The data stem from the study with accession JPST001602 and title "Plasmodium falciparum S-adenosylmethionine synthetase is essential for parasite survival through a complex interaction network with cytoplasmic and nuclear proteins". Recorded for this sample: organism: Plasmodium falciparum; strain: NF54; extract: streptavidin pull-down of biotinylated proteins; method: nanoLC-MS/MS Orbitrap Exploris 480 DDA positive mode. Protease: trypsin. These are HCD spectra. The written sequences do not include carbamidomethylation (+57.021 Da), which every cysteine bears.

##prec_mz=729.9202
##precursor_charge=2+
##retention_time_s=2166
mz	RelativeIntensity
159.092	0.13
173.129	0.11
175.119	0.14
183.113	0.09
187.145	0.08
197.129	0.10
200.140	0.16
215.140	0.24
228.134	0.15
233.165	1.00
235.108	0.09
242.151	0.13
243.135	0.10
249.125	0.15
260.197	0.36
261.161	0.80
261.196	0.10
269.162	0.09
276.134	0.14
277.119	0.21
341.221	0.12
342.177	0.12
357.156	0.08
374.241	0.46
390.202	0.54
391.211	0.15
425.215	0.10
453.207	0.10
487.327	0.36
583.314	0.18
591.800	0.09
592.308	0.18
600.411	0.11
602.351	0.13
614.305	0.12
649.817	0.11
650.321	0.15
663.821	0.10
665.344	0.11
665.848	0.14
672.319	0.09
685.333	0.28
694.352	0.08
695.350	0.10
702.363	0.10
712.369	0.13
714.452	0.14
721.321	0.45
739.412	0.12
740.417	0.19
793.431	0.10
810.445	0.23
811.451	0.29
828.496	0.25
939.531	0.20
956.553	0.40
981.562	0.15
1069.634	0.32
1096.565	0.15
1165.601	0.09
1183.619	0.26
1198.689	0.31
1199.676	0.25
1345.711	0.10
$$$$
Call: IFEIQNNIINIK
Probability: 99%
Elemental formula: C67H111N17O19
Theoretical neutral mass: 1457.8242 Da
Explained intensity: 53%
Cleavages seen: 9 of 11
Observed mass: 1457.826 Da
Order not shown by the fragments: I1-F2, I11-K12
Ion assignments: 233.165 (a2), 261.161 (b2), 390.202 (b3), 374.241 (y3), 956.553 (y8), 487.327 (y4), 260.197 (y2), 1069.634 (y9), 1198.689 (y10), 828.496 (y7), 215.140 (int(EI-CO)), 277.119 (int(FE)), 939.531 (y8-NH3), 200.140 (int(NI-CO)), 249.125 (int(FE-CO)), 228.134 (int(NI)), 714.452 (y6), 242.151 (int(IQ)), 341.221 (int(NII)), 342.177 (int(NNI)), 600.411 (y5), 243.135 (int(EI)), 357.156 (int(QNN))